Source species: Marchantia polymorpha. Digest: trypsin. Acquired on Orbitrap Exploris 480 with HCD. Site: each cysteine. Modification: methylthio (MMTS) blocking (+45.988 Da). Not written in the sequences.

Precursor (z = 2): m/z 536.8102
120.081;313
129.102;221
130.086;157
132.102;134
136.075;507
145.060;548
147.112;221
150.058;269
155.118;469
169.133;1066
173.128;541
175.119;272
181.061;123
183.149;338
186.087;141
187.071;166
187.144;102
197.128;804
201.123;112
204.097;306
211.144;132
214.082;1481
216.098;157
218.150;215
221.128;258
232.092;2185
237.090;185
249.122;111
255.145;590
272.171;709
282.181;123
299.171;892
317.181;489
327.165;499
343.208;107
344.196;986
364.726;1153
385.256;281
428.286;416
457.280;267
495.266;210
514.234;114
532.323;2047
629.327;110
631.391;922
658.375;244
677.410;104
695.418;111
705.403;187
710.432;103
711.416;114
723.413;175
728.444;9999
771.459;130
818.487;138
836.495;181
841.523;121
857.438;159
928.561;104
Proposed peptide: SGSIPVFIPR [99%]
Mass error: -1.7 ppm; Intensity explained: 78%; Bonds covered: 8 of 9; Protein match: Uncharacterized protein (AXG93_1823s1020, A0A176VWK6); Residues the ladder does not order: S1-G2
Matched peaks:
- imm. F, 120.081
- b2, 145.060
- int PV-CO, 169.133
- int SI-CO, 173.128
- y1, 175.119
- int IP-CO, 183.149
- int PV, 197.128
- int SI, 201.123
- a3, 204.097
- int IP, 211.144
- b3-H2O, 214.082
- b3, 232.092
- y2-NH3, 255.145
- y2, 272.171
- b4-H2O, 327.165
- int PVF, 344.196
- y6^2, 364.726
- y3, 385.256
- int IPVF, 457.280
- y4, 532.323
- y5, 631.391
- y6-NH3, 711.416
- y6, 728.444
- y7, 841.523
- y8, 928.561